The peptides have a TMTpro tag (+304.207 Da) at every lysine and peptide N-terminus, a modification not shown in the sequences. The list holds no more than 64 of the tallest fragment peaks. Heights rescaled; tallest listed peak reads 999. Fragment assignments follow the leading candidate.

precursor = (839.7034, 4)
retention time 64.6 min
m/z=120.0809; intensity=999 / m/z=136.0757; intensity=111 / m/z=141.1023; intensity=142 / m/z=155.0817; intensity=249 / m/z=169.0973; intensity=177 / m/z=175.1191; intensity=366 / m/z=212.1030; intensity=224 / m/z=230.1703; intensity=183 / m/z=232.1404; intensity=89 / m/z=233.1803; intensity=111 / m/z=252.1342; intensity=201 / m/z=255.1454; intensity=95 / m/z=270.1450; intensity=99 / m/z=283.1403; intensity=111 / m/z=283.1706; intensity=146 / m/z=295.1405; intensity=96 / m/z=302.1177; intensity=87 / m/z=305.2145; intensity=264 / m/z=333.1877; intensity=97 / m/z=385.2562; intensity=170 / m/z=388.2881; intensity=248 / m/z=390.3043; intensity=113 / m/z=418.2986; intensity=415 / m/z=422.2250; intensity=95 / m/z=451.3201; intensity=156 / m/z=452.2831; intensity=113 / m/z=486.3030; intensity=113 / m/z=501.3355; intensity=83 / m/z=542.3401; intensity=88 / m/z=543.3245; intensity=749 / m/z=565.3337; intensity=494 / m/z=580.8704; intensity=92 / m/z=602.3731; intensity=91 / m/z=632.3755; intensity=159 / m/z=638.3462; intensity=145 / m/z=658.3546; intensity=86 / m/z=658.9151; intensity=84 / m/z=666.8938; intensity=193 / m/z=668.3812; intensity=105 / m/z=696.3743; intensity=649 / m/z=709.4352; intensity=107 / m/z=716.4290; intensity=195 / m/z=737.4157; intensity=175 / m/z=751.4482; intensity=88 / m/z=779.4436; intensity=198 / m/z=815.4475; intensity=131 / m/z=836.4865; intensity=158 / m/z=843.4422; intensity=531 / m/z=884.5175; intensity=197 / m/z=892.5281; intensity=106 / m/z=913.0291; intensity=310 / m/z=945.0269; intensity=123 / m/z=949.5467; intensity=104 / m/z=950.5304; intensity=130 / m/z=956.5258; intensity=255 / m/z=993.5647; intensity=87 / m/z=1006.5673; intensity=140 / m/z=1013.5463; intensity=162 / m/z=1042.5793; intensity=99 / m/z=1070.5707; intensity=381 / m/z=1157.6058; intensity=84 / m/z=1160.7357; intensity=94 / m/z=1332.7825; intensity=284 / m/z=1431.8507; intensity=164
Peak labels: [(120.0809, "immonium F"), (696.3743, "b_3"), (843.4422, "b_4"), (565.3337, "b_2"), (418.2986, "b_1"), (1070.5707, "b_7"), (175.1191, "y_1"), (913.0291, "y_15-CH4SO²⁺"), (1332.7825, "y_9"), (305.2145, "intact tag"), (956.5258, "b_5"), (155.0817, "GP internal"), (212.1030, "GGP internal"), (252.1342, "PAT-H2O internal"), (779.4436, "b_4-CH4SO"), (716.4290, "y_10²⁺"), (666.8938, "y_9²⁺"), (169.0973, "PA internal"), (385.2562, "y_3"), (1431.8507, "y_10"), (1013.5463, "b_6"), (632.3755, "b_3-CH4SO"), (141.1023, "PA-CO internal"), (1006.5673, "b_7-CH4SO"), (815.4475, "a_4"), (945.0269, "y_15²⁺"), (486.3030, "y_4"), (390.3043, "a_1"), (283.1403, "QGP internal"), (892.5281, "b_5-CH4SO"), (668.3812, "a_3"), (949.5467, "b_6-CH4SO"), (1042.5793, "a_7"), (270.1450, "PAT internal"), (1160.7357, "y_7"), (580.8704, "y_7²⁺"), (302.1177, "PGM[Oxidation] internal"), (501.3355, "b_2-CH4SO")]
Proposed sequence: IM[Oxidation]MFIGGPATQGPGM[Oxidation]VVGDELKTPIR
Posterior probability: 0.99
Calculated mass: 3354.7999 Da
Explained intensity: 70%
Stretches of unproven order: P8-Q11, G12-V16, G18-D19, E20-K22, P24-I25

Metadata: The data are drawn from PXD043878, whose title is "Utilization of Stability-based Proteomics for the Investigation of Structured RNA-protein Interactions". Sample: Homo sapiens. Conditions of this sample: strain: LNCaP; material: nuclear lysate. Enzyme used for proteolysis: trypsin. Tandem mass spectra were obtained on Orbitrap Exploris 480 by means of HCD fragmentation.